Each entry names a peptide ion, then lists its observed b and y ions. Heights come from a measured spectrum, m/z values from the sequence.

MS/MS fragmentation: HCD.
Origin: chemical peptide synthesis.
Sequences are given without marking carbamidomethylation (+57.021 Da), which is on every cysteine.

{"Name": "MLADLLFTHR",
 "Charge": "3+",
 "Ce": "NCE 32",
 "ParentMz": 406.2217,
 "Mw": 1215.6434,
 "peakList": [[156.5926, 2, "y2^2"], [175.1190, 26, "y1"], [207.1164, 2, "y3^2"], [245.1318, 12, "b2"], [280.6506, 4, "y4^2"], [312.1779, 15, "y2"], [316.1689, 2, "b3"], [337.1927, 6, "y5^2"], [393.7347, 4, "y6^2"], [413.2256, 47, "y3"], [431.1959, 9, "b4"], [451.2481, 3, "y7^2"], [486.7667, 4, "y8^2"], [544.2800, 4, "b5"], [560.2939, 100, "y4"], [657.3640, 1, "b6"], [673.3780, 47, "y5"], [786.4621, 14, "y6"], [901.4890, 16, "y7"], [972.5261, 6, "y8"]]}

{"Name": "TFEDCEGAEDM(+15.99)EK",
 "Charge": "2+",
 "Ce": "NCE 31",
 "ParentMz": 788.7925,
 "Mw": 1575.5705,
 "peakList": [[147.1128, 16, "y1"], [249.1234, 88, "b2"], [378.1660, 23, "b3"], [423.1908, 23, "y3"], [493.1929, 22, "b4"], [538.2177, 23, "y4"], [667.2603, 19, "y5"], [738.2974, 16, "y6"], [795.3189, 100, "y7"], [924.3615, 40, "y8"], [1084.3922, 30, "y9"], [1199.4191, 53, "y10"], [1328.4617, 71, "y11"]]}

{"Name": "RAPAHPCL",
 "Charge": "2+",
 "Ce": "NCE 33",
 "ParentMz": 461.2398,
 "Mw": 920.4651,
 "peakList": [[132.1019, 1, "y1"], [228.1455, 6, "b2"], [267.1508, 18, "b5^2"], [292.1326, 53, "y2"], [315.6772, 2, "b6^2"], [325.1983, 1, "b3"], [389.1853, 42, "y3"], [395.6925, 4, "b7^2"], [396.2354, 32, "b4"], [526.2442, 1, "y4"], [533.2943, 100, "b5"], [597.2814, 1, "y5"], [630.3470, 1, "b6"], [694.3341, 1, "y6"], [765.3712, 1, "y7"]]}

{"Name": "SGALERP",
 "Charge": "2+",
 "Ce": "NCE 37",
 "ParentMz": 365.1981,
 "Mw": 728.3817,
 "peakList": [[116.0706, 22, "y1"], [145.0608, 100, "b2"], [216.0979, 18, "b3"], [257.6528, 4, "y4^2"], [272.1717, 43, "y2"], [401.2143, 85, "y3"], [514.2984, 96, "y4"], [585.3355, 40, "y5"], [642.3569, 39, "y6"]]}

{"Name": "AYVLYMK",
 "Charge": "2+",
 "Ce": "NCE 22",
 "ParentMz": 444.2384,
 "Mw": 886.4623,
 "peakList": [[147.1128, 3, "y1"], [235.1077, 38, "b2"], [278.1533, 5, "y2"], [327.1882, 4, "y5^2"], [334.1761, 8, "b3"], [408.7198, 4, "y6^2"], [441.2166, 12, "y3"], [447.2602, 1, "b4"], [554.3007, 32, "y4"], [653.3691, 100, "y5"], [816.4324, 10, "y6"]]}

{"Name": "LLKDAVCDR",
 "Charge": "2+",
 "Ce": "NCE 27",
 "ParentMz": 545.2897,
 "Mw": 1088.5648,
 "peakList": [[175.1190, 11, "y1"], [227.1754, 12, "b2"], [290.1459, 1, "y2"], [355.2704, 2, "b3"], [432.2056, 100, "y7^2"], [450.1765, 6, "y3"], [470.2973, 8, "b4"], [488.7477, 26, "y8^2"], [541.3344, 3, "b5"], [549.2449, 10, "y4"], [620.2820, 20, "y5"], [640.4028, 3, "b6"], [735.3090, 57, "y6"], [863.4040, 38, "y7"], [915.4604, 3, "b8"], [976.4880, 2, "y8"]]}

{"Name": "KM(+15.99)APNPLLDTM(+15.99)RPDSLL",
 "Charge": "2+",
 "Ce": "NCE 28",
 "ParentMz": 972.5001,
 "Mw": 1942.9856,
 "peakList": [[276.1376, 43, "b2"], [347.1747, 100, "b3"], [544.2977, 25, "y5"], [558.2704, 52, "b5"], [693.8685, 22, "y12^2"], [700.3988, 15, "y6"], [700.8549, 7, "b12^2"], [768.4073, 21, "b7"], [799.4163, 49, "y14^2"], [806.8947, 62, "b14^2"], [834.9349, 44, "y15^2"], [847.4342, 10, "y7"], [850.4108, 16, "b15^2"], [881.4913, 27, "b8"], [906.9528, 41, "b16^2"], [948.4819, 84, "y8"], [996.5182, 44, "b9"], [1063.5088, 49, "y9"], [1176.5929, 35, "y10"], [1386.7297, 40, "y12"], [1597.8254, 13, "y14"]]}

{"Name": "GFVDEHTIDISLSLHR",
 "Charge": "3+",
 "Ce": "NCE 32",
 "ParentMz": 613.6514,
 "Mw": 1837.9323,
 "peakList": [[156.5926, 4, "y2^2"], [175.1190, 54, "y1"], [205.0972, 39, "b2"], [256.6506, 8, "y4^2"], [304.1656, 8, "b3"], [312.1779, 19, "y2"], [313.1927, 7, "y5^2"], [356.7086, 5, "y6^2"], [413.2507, 5, "y7^2"], [425.2619, 24, "y3"], [507.7300, 7, "b9^2"], [512.2939, 100, "y4"], [625.3780, 53, "y5"], [646.3595, 15, "y11^2"], [710.8808, 8, "y12^2"], [712.4100, 82, "y6"], [768.3943, 29, "y13^2"], [786.3417, 5, "b7"], [817.9285, 32, "y14^2"], [825.4941, 28, "y7"], [899.4258, 6, "b8"], [940.5211, 39, "y8"], [1014.4527, 46, "b9"], [1053.6051, 19, "y9"], [1127.5367, 13, "b10"], [1154.6528, 22, "y10"]]}

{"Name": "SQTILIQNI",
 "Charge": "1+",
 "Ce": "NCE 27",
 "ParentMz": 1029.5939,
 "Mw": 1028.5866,
 "peakList": [[132.1019, 3, "y1"], [216.0979, 20, "b2"], [246.1448, 11, "y2"], [317.1456, 30, "b3"], [374.2034, 26, "y3"], [430.2296, 62, "b4"], [487.2875, 17, "y4"], [543.3137, 100, "b5"], [600.3715, 13, "y5"], [656.3978, 43, "b6"], [713.4556, 3, "y6"], [784.4564, 9, "b7"], [814.5033, 2, "y7"], [898.4993, 7, "b8"]]}

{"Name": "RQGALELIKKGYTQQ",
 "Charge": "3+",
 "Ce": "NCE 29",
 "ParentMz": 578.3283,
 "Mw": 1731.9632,
 "peakList": [[147.0764, 64, "y1"], [207.1164, 3, "b4^2"], [263.6584, 3, "b5^2"], [275.1350, 7, "y2"], [328.1797, 13, "b6^2"], [342.1884, 3, "b3"], [376.1827, 2, "y3"], [384.7218, 16, "b7^2"], [413.2256, 24, "b4"], [426.7323, 6, "y7^2"], [441.2638, 4, "b8^2"], [483.2744, 6, "y8^2"], [526.3096, 40, "b5"], [539.8164, 14, "y9^2"], [569.3588, 13, "b10^2"], [596.2675, 2, "y5"], [597.8695, 10, "b11^2"], [655.3522, 100, "b6"], [679.4012, 25, "b12^2"], [724.3624, 13, "y6"], [729.9250, 39, "b13^2"], [768.4363, 69, "b7"], [793.9543, 87, "b14^2"], [852.4574, 18, "y7"], [881.5203, 38, "b8"], [965.5414, 8, "y8"], [1009.6153, 9, "b9"], [1078.6255, 4, "y9"]]}

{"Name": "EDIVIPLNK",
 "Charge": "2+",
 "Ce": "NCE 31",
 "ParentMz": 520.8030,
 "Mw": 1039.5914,
 "peakList": [[147.1128, 2, "y1"], [236.1499, 1, "y4^2"], [245.0768, 23, "b2"], [261.1557, 16, "y2"], [292.6920, 1, "y5^2"], [358.1609, 13, "b3"], [374.2398, 4, "y3"], [398.7682, 1, "y7^2"], [456.2816, 1, "y8^2"], [457.2293, 5, "b4"], [471.2926, 100, "y4"], [570.3134, 1, "b5"], [584.3766, 37, "y5"], [683.4450, 21, "y6"], [796.5291, 5, "y7"], [911.5560, 1, "y8"]]}

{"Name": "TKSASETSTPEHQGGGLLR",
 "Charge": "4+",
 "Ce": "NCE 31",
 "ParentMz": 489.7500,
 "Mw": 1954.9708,
 "peakList": [[175.1190, 7, "y1"], [230.1499, 8, "b2"], [288.2030, 3, "y2"], [302.6505, 3, "b6^2"], [317.1819, 1, "b3"], [353.1743, 3, "b7^2"], [355.1930, 17, "y10^3"], [388.2191, 3, "b4"], [388.8755, 2, "y11^3"], [419.2381, 33, "y8^2"], [475.2511, 8, "b5"], [483.7594, 5, "y9^2"], [515.3300, 4, "y5"], [532.2858, 100, "y10^2"], [560.2618, 1, "b11^2"], [572.3515, 26, "y6"], [576.2833, 2, "y17^3"], [582.8096, 21, "y11^2"], [604.2937, 14, "b6"], [626.3256, 17, "y12^2"], [676.8495, 11, "y13^2"], [700.4100, 19, "y7"], [705.3414, 4, "b7"], [784.8868, 1, "y15^2"], [792.3734, 2, "b8"], [837.4689, 10, "y8"], [966.5115, 3, "y9"], [1063.5643, 4, "y10"]]}

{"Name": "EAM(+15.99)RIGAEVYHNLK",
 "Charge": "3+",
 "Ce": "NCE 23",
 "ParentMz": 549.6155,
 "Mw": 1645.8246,
 "peakList": [[147.1128, 25, "y1"], [201.0870, 8, "b2"], [256.1530, 8, "y4^2"], [337.6847, 23, "y5^2"], [373.1867, 6, "b7^2"], [374.2398, 18, "y3"], [387.2189, 35, "y6^2"], [437.7080, 34, "b8^2"], [451.7402, 15, "y7^2"], [487.2422, 24, "b9^2"], [511.2987, 46, "y4"], [515.7695, 13, "y9^2"], [572.3115, 6, "y10^2"], [637.3033, 9, "b11^2"], [650.3621, 13, "y11^2"], [674.3621, 100, "y5"], [694.3248, 11, "b12^2"], [723.8798, 42, "y12^2"], [745.3661, 9, "b7"], [750.8668, 25, "b13^2"], [759.3983, 14, "y13^2"], [773.4304, 33, "y6"], [874.4088, 33, "b8"], [902.4730, 13, "y7"], [973.4772, 16, "b9"], [1030.5316, 7, "y9"]]}